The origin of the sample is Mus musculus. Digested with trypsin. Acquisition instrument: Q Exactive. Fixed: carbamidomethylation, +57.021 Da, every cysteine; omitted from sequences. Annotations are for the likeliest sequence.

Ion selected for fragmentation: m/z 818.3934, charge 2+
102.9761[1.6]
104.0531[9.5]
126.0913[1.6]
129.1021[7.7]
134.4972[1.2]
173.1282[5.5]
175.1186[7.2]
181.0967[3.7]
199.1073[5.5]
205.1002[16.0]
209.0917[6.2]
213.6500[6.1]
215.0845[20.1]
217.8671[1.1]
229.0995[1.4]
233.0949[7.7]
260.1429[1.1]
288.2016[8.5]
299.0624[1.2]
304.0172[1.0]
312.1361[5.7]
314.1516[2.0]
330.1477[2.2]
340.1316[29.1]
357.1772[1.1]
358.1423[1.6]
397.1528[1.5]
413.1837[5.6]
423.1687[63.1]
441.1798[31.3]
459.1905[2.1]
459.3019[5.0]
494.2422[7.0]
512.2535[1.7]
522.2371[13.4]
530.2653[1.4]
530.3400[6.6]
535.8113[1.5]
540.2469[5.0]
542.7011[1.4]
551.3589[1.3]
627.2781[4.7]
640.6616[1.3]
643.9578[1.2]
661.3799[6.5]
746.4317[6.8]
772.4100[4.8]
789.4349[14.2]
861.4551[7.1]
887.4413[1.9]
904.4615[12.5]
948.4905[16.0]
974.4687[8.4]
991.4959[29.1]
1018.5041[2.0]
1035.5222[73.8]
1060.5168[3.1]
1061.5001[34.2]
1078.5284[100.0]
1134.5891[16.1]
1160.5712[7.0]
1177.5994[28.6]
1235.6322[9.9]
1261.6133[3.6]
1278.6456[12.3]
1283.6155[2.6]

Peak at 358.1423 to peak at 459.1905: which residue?
Here the gap is 101.0482, a match for threonine (T) with its residue mass of 101.0477.

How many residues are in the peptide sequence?
The peptide has 14 residues.

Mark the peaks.
y1 +R = 175.1186, y2 +L = 288.2016, y3 +K[Carbamyl] = 459.3019, y4 +A = 530.3400, y5 +M = 661.3799, y6 +Q = 789.4349, y7 +D = 904.4615, y8 +S = 991.4959, y9 +S = 1078.5284, y10 +V = 1177.5994, y11 +T = 1278.6456, b3 +EPM = 358.1423, b4 +T = 459.1905, y6-NH3 = 772.4100, y7-NH3 = 887.4413, y8-NH3 = 974.4687, y9-H2O = 1060.5168, y9-NH3 = 1061.5001, y10-NH3 = 1160.5712, y11-NH3 = 1261.6133, b2-H2O = 209.0917, b3-H2O = 340.1316, b4-H2O = 441.1798, b5-H2O = 540.2469, b6-H2O = 627.2781, a2 = 199.1073, a3 = 330.1477, int MT-CO = 205.1002, int MT-H2O = 215.0845, int PM = 229.0995, int MT = 233.0949, imm(M) = 104.0531

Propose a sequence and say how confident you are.
- EPMTVSSDQMAK[Carbamyl]LR [90%]

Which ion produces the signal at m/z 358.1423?
m/z 358.1423, ion b3, the first 3 residues (EPM), charge 1+.

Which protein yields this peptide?
Carbonic anhydrase 3 (Ca3, P16015), residues 213 to 226.

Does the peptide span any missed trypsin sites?
Zero.